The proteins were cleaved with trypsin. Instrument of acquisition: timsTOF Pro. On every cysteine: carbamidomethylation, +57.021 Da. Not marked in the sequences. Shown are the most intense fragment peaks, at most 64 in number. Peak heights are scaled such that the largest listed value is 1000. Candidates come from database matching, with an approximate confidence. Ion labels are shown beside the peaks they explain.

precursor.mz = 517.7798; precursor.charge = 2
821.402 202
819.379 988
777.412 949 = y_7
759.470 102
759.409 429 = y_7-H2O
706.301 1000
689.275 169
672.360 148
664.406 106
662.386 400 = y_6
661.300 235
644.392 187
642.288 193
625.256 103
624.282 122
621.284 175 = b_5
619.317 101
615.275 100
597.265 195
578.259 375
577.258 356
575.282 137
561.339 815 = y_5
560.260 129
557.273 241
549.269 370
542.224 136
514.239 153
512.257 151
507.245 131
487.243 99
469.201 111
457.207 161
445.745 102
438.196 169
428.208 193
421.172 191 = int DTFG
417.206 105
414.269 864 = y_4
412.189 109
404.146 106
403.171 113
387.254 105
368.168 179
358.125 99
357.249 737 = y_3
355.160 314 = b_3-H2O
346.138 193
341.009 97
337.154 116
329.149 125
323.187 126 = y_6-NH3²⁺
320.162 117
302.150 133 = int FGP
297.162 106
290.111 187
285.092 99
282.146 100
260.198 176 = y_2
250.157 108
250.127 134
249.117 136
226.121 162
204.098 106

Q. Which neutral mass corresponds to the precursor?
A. Subtract 1.00728 from the m/z and multiply the result by 2: 1033.545 Da.

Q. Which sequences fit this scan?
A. EKDTFGPLK - 99%

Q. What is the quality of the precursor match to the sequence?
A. Error in ppm: +0.6 (calculated m/z 517.7795).

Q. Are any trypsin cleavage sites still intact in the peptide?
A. The number of missed sites is 1: after K2.